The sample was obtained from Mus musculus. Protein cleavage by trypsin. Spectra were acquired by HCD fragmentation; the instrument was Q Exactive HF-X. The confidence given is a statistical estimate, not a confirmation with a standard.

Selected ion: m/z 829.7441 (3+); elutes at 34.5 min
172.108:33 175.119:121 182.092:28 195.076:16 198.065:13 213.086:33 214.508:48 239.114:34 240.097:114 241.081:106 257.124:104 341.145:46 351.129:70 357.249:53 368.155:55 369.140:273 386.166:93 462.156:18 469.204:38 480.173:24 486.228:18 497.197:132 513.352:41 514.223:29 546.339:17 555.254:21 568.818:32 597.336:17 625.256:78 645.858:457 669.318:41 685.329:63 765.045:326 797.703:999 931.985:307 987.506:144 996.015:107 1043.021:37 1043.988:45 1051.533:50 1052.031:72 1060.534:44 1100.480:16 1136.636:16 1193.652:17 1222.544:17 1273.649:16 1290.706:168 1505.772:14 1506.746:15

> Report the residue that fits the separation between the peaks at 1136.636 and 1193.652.
The spacing of 57.016 matches glycine (G), whose residue mass is 57.021.

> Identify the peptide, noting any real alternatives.
(-17.03)-QEQQQTQQSQPGHNQMLRPIK [0.99]

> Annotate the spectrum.
a2 = 213.086, b2 = 241.081, internal QQ = 257.124, a3 = 341.145, b3-H2O = 351.129, y3 = 357.249, internal EQQ-H2O = 368.155, b3 = 369.140, internal EQQ = 386.166, a4 = 469.204, b4-NH3 = 480.173, internal QQQT = 486.228, b4 = 497.197, y4 = 513.352, internal EQQQ = 514.223, y9++ = 568.818, y10++ = 597.336, b5 = 625.256, y11++ = 645.858, y16++ = 931.985, y17-NH3++ = 987.506, y17++ = 996.015, y18-NH3++ = 1051.533, y18-NH3++ iso1 = 1052.031, y9 = 1136.636, y10 = 1193.652, y11 = 1290.706

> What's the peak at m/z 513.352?
That peak, m/z 513.352, is y4: the last 4 residues (RPIK), charge 1+.

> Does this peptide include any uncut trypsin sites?
Zero.

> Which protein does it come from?
Methylcytosine dioxygenase TET2 (Tet2, Q4JK59), residues 907 to 927.

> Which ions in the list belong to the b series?
b2, b3, b4 and b5.